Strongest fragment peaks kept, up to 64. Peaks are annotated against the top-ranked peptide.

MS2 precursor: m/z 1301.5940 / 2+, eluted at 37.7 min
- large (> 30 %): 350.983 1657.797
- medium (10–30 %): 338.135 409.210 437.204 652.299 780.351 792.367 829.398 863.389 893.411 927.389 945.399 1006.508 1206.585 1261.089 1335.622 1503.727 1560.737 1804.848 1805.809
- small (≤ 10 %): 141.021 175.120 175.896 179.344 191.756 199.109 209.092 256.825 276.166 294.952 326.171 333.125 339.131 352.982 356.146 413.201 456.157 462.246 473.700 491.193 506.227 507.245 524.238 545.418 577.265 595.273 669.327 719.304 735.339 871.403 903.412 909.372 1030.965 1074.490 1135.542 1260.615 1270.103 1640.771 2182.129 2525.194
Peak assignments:
175.120 → y1 +R
276.166 → y2 +T
462.246 → y3 +W
735.339 → y6 +GSE
792.367 → y7 +G
893.411 → y8 +T
1006.508 → y9 +L
1135.542 → y10 +E
1206.585 → y11 +A
1335.622 → y12 +E
1503.727 → y14 +PA
1560.737 → y15 +G
1657.797 → y16 +P
829.398 → y16^2+
1804.848 → y17 +M(ox)
1030.965 → y20^2+ +AGQ
1074.490 → y21^2+ +S
356.146 → b3 +EPE
945.399 → b9
1640.771 → y16-NH3
209.092 → b2-H2O
338.135 → b3-H2O
437.204 → b4-H2O
524.238 → b5-H2O
595.273 → b6-H2O
652.299 → b7-H2O
780.351 → b8-H2O
927.389 → b9-H2O
199.109 → a2
326.171 → internal PEV
333.125 → internal GQM(ox)
413.201 → internal PEVS
Proposed sequence: EPEVSAGQM(ox)PGPAEAELTGGSEWTR
Posterior probability: 99%
PTMs: oxidation on M9; Molecular formula: C109H168N30O42S; Theoretical neutral mass: 2601.1653 Da; Species: Homo sapiens

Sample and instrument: The sample derives from Homo sapiens. Proteolysis: trypsin. These are HCD spectra.